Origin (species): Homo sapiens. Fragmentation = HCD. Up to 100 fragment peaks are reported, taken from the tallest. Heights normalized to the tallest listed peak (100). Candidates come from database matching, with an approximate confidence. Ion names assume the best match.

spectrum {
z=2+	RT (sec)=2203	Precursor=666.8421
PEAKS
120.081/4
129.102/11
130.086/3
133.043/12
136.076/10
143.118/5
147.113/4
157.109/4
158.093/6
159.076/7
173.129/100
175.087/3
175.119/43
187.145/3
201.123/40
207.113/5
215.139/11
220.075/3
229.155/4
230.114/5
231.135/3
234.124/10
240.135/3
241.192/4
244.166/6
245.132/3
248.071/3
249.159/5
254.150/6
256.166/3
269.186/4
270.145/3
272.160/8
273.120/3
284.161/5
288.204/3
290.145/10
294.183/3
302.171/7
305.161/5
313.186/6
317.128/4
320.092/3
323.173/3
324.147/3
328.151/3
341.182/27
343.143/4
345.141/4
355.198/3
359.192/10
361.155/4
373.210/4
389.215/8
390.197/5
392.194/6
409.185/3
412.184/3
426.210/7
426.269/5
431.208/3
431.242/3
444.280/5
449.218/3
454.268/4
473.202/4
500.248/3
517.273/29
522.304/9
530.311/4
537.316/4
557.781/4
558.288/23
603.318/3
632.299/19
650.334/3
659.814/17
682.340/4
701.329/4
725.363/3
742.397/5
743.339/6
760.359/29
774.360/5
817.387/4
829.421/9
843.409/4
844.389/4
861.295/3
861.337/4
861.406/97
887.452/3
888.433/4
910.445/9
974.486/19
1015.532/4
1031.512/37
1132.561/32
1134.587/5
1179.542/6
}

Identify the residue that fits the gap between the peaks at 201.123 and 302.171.
Delta = 101.048; match: threonine (T) (residue mass 101.048).

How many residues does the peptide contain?
Residue count: 12.

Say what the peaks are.
y1 +R 175.119
y2 +D 290.145
y3 +V 389.215
y4 +Q 517.273
y5 +D 632.299
y6 +Q 760.359
y7 +T 861.406
y7 2+ 431.208
y8 +I 974.486
y9 +G 1031.512
y10 +T 1132.561
b2 +SL 201.123
b3 +T 302.171
b4 +G 359.192
y1-H2O 157.109
y1-NH3 158.093
y2-NH3 273.120
y4-NH3 500.248
y6-NH3 743.339
y10-H2O 2+ 557.781
b3-H2O 284.161
b4-H2O 341.182
b5-H2O 454.268
a2 173.129
int TG 159.076
int LT-CO 187.145
int LT 215.139
int TQ 230.114
int LTG-H2O 254.150
int LTG 272.160
int TQD 345.141
int TGIT 373.210
int TQDQ 473.202

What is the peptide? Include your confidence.
* SLTGITQDQVDR 0.99

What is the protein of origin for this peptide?
3'-5' exoribonuclease 1 (ERI1, Q8IV48), residues 188 to 199.

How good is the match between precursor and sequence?
By calculation the m/z is 666.8413, which means an error of +1.2 ppm.

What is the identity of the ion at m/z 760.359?
m/z 760.359: y6, the last 6 residues (QDQVDR), charge 1+.